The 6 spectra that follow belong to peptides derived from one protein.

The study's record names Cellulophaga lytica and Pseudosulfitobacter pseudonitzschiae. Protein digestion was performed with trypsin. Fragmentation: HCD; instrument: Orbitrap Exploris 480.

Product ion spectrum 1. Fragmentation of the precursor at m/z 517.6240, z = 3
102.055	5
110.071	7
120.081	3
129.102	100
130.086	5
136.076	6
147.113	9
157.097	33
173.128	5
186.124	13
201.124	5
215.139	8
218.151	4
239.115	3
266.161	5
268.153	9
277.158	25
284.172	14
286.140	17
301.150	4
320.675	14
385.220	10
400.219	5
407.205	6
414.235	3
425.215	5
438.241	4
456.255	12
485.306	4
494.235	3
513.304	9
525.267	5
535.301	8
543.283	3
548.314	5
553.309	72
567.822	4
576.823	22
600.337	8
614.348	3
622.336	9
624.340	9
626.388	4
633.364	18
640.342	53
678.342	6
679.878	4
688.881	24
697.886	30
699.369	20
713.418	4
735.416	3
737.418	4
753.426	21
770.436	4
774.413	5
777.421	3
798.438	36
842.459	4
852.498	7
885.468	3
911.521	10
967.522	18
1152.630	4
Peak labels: y1 at 147.113, y2 at 284.172, y3 at 385.220, y4 at 456.255, y5 at 553.309, y5++ at 277.158, y6 at 640.342, y6++ at 320.675, y7 at 753.426, y8 at 852.498, y9 at 967.522, y11 at 1152.630, y11++ at 576.823, y12++ at 633.364, y13++ at 697.886, b2 at 157.097, b3 at 286.140, b7 at 699.369, b8 at 798.438, b9 at 911.521, y1-NH3 at 130.086, y2-H2O at 266.161, y5-H2O at 535.301, y5-H2O++ at 268.153, y6-H2O at 622.336, y7-H2O at 735.416, y11-H2O++ at 567.822, y13-H2O++ at 688.881, a2 at 129.102, a8 at 770.436, internal LS-CO at 173.128, internal GK at 186.124, internal LS at 201.124, internal TH at 239.115, internal GKD at 301.150, internal GKDV at 400.219, internal PATH at 407.205, internal IGKD at 414.235, E immonium at 102.055, H immonium at 110.071
Ranking:
* GVEIGKDVLSPATHK [confident]

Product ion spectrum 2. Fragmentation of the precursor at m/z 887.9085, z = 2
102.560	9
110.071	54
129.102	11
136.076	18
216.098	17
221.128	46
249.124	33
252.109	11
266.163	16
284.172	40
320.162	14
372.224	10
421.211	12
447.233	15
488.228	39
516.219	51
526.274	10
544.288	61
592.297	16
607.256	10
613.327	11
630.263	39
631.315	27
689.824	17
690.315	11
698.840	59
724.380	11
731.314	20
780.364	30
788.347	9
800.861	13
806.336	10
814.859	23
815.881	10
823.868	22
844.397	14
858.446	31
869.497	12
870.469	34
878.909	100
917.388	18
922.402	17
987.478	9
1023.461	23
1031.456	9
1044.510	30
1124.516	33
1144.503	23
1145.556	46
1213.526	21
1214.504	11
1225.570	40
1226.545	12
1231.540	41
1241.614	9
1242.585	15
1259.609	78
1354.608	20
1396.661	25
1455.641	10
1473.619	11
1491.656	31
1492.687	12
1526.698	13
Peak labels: y2 at 284.172, y3 at 447.233, y4 at 544.288, y5 at 631.315, y8 at 858.446, y9 at 987.478, y10 at 1044.510, y11 at 1145.556, y12 at 1259.609, y13 at 1396.661, y13++ at 698.840, y14++ at 780.364, y15++ at 815.881, y16++ at 844.397, b3 at 216.098, b5 at 516.219, b6 at 630.263, b7 at 731.314, b8 at 788.347, b9 at 917.388, b12 at 1144.503, b13 at 1231.540, b15 at 1491.656, b16++ at 814.859, y1-H2O at 129.102, y2-H2O at 266.163, y4-H2O at 526.274, y8-NH3++ at 421.211, y12-H2O at 1241.614, y12-NH3 at 1242.585, y13-H2O++ at 689.824, y13-NH3++ at 690.315, b13-H2O at 1213.526, b13-NH3 at 1214.504, b13-H2O++ at 607.256, b15-H2O at 1473.619, b16-NH3++ at 806.336, a5 at 488.228, parent-H2O++ at 878.909, internal HN at 252.109, H immonium at 110.071, Y immonium at 136.076
Ranking:
* SGAYHNTGEGGLSPYHK [probable]

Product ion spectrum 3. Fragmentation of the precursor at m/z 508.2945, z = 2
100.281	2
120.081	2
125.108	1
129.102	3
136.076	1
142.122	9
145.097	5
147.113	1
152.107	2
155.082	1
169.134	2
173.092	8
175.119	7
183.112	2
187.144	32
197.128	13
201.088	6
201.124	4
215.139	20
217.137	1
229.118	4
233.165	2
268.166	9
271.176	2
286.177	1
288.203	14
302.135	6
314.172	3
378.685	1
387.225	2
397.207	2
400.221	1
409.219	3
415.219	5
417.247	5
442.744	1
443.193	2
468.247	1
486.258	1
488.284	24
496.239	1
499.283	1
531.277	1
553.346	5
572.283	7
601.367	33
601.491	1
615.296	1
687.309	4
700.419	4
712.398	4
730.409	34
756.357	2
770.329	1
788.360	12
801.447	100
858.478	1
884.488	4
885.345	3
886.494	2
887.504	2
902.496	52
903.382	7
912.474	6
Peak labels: y1 at 175.119, y2 at 288.203, y3 at 417.247, y4 at 488.284, y5 at 601.367, y6 at 730.409, y7 at 801.447, y8 at 902.496, b2 at 215.139, b3 at 286.177, b4 at 415.219, y2-NH3 at 271.176, y3-NH3 at 400.221, y6-H2O at 712.398, y8-H2O at 884.488, y8-H2O++ at 442.744, b2-H2O at 197.128, b3-H2O at 268.166, b4-H2O at 397.207, a2 at 187.144, a4 at 387.225, parent-H2O++ at 499.283, internal TA-CO at 145.097, internal TA-H2O at 155.082, internal TA at 173.092, internal AE at 201.088, internal TAE at 302.135, internal AEL at 314.172
Ranking:
* ITAELAEIR [confident]

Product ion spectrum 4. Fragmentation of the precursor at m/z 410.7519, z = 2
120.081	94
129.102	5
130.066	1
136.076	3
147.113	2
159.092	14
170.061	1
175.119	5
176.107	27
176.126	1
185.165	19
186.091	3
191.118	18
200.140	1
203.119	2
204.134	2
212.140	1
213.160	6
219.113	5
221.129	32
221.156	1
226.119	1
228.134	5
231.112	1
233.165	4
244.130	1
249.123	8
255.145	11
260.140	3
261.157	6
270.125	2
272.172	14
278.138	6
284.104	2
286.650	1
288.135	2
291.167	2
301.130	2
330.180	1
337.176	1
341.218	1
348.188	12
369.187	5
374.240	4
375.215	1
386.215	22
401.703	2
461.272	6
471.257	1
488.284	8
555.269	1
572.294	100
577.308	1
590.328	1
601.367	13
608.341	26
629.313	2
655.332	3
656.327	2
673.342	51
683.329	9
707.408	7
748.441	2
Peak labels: y1 at 147.113, y2 at 204.134, y3 at 291.167, y4 at 348.188, y5 at 461.272, y6 at 608.341, y7 at 707.408, b2 at 213.160, y1-H2O at 129.102, y4-H2O at 330.180, y6-H2O at 590.328, a2 at 185.165, F immonium at 120.081
Ranking:
* IVFIGSGK [confident]

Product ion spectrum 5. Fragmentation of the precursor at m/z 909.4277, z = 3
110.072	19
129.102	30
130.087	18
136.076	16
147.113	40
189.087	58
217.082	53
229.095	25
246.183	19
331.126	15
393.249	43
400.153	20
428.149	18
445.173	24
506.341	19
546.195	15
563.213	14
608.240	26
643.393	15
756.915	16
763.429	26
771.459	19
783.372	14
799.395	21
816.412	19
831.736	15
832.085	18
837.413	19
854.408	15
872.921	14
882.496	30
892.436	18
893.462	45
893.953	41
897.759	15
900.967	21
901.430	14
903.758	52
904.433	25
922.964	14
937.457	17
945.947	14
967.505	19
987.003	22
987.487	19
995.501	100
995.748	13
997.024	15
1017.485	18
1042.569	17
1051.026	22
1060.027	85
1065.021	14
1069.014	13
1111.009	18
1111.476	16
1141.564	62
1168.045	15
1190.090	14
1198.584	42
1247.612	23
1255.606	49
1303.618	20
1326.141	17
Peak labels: y1 at 147.113, y2 at 246.183, y3 at 393.249, y4 at 506.341, y5 at 643.393, y6 at 771.459, y12++ at 756.915, y15++ at 893.462, y17++ at 995.501, y18++ at 1060.027, y19++ at 1141.564, y20++ at 1198.584, y20+++ at 799.395, y21++ at 1255.606, b2 at 217.082, b3 at 331.126, b4 at 445.173, b5 at 608.240, y1-H2O at 129.102, y1-NH3 at 130.087, y17-NH3++ at 987.003, y18-H2O++ at 1051.026, y20-NH3++ at 1190.090, b4-NH3 at 428.149, a2 at 189.087, parent-NH3+++ at 903.758, internal NN at 229.095, H immonium at 110.072, Y immonium at 136.076
Ranking:
* SENNYEGFGTDRDVYAHQHIFVK [confident]

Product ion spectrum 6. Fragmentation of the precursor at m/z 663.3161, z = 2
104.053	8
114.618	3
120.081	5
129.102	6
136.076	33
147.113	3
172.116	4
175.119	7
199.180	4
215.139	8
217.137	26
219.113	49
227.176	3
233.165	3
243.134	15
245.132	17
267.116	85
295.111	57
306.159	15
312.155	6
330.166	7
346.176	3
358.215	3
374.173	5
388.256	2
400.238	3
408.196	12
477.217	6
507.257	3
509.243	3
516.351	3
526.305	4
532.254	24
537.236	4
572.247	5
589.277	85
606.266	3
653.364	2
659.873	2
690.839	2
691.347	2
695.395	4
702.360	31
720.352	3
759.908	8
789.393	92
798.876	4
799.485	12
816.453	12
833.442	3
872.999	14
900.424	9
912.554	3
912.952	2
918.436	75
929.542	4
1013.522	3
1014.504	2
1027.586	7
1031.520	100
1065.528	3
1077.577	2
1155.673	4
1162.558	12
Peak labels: y1 at 175.119, y2 at 306.159, y4 at 532.254, y5 at 589.277, y6 at 702.360, y7 at 789.393, y8 at 918.436, y9 at 1031.520, y10 at 1162.558, b2 at 295.111, b3 at 408.196, b4 at 537.236, y5-NH3 at 572.247, y8-H2O at 900.424, y9-H2O++ at 507.257, a2 at 267.116, a4 at 509.243, internal LE-CO at 215.139, internal LE at 243.134, internal LES-H2O at 312.155, internal LES at 330.166, internal MLE at 374.173, M immonium at 104.053, Y immonium at 136.076
Ranking:
* YMLESIGPEMR [confident]
Looks chimeric with: MLIIEAYKDLPADKAGLK, 3+, precursor 663.71. Ions: y1 at 147.113, b2 at 245.132, b3 at 358.215, y4 at 388.256, y5 at 516.351, y9 at 912.554, y11 at 1155.673

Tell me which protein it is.
Glutamate synthase (NADPH) (Celly_2768, F0RB08, Cellulophaga lytica).

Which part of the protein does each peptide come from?
YMLESIGPEMR (49-59), SENNYEGFGTDRDVYAHQHIFVK (86-108), SGAYHNTGEGGLSPYHK (176-192), ITAELAEIR (254-262), GVEIGKDVLSPATHK (263-277), IVFIGSGK (373-380).

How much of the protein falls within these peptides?
They account for 83 of the protein's 526 residues (16%).